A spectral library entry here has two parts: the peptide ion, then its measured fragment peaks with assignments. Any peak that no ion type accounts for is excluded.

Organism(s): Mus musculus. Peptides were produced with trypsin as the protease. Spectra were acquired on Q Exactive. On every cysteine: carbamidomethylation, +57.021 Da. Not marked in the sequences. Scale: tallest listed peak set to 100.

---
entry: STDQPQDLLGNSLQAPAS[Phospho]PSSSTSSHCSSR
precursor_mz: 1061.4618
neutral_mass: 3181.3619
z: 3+
mz: [161.091, 171.076, 189.086, 226.117, 244.091, 286.102, 304.112, 341.145, 432.170, 509.209, 640.269, 646.270, 674.778, 710.300, 733.302, 758.822, 794.341, 807.805, 820.329, 843.327, 1008.412, 1043.961, 1095.443, 1279.527, 1327.107, 1516.638, 1587.676, 1614.623]
intensity: [14, 15, 38, 18, 32, 24, 12, 41, 16, 16, 37, 13, 100, 13, 11, 92, 43, 41, 22, 16, 24, 26, 26, 76, 54, 92, 18, 31]
ann: ["a2", "b2-H2O", "b2", "int QP", "int DQ", "b3-H2O", "b3", "int DQP", "b4", "y4", "y12^2+", "y5", "y13-H3PO4^2+", "y14-H3PO4^2+", "y6", "y15-H3PO4^2+", "y16-H3PO4^2+", "y15^2+", "y7", "y16^2+", "y9", "y21-H3PO4^2+", "y10", "y12", "y26-H3PO4^2+", "y15-H3PO4", "y16-H3PO4", "y15"]
P(correct): 0.99